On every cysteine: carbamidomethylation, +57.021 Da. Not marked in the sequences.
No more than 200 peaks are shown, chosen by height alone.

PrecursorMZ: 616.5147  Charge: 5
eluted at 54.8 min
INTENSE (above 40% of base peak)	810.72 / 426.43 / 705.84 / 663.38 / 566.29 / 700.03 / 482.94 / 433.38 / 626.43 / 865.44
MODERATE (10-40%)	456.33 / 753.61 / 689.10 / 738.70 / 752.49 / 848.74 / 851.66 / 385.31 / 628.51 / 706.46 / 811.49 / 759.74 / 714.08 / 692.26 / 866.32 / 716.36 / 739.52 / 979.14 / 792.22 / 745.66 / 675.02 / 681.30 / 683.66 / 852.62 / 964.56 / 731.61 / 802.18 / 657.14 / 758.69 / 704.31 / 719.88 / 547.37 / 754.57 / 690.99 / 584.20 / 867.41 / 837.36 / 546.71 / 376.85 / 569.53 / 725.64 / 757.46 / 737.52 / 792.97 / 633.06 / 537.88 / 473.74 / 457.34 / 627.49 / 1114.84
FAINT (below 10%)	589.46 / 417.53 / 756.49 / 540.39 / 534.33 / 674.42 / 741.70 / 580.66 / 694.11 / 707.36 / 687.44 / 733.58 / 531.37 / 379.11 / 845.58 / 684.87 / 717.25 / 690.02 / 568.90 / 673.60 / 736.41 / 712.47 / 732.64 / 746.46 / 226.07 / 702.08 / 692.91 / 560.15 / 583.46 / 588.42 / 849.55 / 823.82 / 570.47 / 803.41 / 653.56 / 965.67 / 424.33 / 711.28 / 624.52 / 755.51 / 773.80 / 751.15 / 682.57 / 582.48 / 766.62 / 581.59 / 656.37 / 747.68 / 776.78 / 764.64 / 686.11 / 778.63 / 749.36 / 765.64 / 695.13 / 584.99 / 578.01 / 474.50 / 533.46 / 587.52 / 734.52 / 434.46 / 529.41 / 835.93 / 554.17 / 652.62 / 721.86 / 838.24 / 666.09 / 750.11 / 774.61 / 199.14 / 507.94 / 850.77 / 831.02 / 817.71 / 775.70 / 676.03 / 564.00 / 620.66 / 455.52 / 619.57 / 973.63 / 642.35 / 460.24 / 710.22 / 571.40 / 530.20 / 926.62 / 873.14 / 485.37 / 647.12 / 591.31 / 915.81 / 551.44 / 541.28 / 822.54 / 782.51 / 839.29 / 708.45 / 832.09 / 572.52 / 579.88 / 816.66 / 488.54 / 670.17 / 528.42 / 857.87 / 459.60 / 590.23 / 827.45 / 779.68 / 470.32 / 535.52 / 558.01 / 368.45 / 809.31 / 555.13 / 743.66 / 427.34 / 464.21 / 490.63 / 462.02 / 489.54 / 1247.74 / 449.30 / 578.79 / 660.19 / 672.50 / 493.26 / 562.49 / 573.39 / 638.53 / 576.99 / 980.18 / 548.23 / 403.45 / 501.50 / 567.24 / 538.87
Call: HGSGSGGPDLVQYQPQHGPGLSAPQGLAPLR (99%)
Molecular formula: C134H208N42O42
Calculated mass: 3077.5431 Da
Error: -2.0 ppm
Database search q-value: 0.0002
Source protein: Protein bassoon (Bsn, O88737)
Position in protein: 2120-2150
Species: Mus musculus
Explained peaks: y3 385.31, y4 456.33, y5 569.53, y6 626.43, y8 851.66, y17++ 848.74, y17+++ 566.29, y19+++ 663.38, y20+++ 705.84, b7 540.39, b9 752.49, b9++ 376.85, b10 865.44, b10++ 433.38, b11 964.56, b11++ 482.94, b20++ 979.14, b23++ 1114.84, y8++ or b5 426.43, y15++ or y7-H2O 736.41, y4 13C 457.34, y6 13C 627.49, y8 13C 852.62, b10 13C 866.32, b11 13C 965.67

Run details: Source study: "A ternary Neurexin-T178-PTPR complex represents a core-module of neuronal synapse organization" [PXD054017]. Organisms in this study: Mus musculus and Rattus norvegicus. Enzymatic digestion was performed using trypsin. MS2 fragmentation method: CID. MS2 resolution: low (0.5 m/z tolerance).